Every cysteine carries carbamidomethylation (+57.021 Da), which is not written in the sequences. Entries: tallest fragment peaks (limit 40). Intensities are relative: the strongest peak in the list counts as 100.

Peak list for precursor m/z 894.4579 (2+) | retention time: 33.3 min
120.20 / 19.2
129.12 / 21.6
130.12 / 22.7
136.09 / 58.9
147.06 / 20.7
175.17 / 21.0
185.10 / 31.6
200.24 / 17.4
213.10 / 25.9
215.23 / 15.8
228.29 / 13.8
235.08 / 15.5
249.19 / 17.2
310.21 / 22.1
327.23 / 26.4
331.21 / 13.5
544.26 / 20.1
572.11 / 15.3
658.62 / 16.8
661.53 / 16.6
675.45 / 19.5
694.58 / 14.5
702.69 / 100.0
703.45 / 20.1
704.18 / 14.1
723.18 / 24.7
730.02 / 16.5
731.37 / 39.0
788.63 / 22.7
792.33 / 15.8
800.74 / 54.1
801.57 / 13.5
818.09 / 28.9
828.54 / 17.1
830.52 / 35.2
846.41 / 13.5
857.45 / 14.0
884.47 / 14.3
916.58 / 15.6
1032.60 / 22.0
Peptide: IVNYYNHQLVSFYK (0.99)
Modifications: none | Elemental formula: C86H122N20O22 | Precursor mass error: -1.7 ppm | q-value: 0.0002 | Protein: Adenylosuccinate synthetase (purA, P57629) | Residues whose order the peaks leave open: I1-V2, Y4-H7, L9-V10, S11-Y13
Fragment assignments:
ion	m/z
immonium Y	136.09
y11++	731.37
a2	185.10
b3	327.23
b2	213.10
y12++	788.63
y1-NH3	130.12
y2 or b3-NH3	310.21
b8	1032.60
y1-H2O	129.12
y1	147.06
y4	544.26
immonium F	120.20
y7	884.47

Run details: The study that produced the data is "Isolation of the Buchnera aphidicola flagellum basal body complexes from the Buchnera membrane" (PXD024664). Sample organism: Buchnera aphidicola str. APS (Acyrthosiphon pisum). Experimental condition: strain: APS (symbiont of Acyrthosiphon pisum); material: Buchnera cells isolated from pea aphids; host: Acyrthosiphon pisum line LSR1, 4th instar. Peptides were produced with trypsin as the protease. Which instrument? Orbitrap Fusion. Fragments were measured at unit resolution, so match them within 0.5 m/z.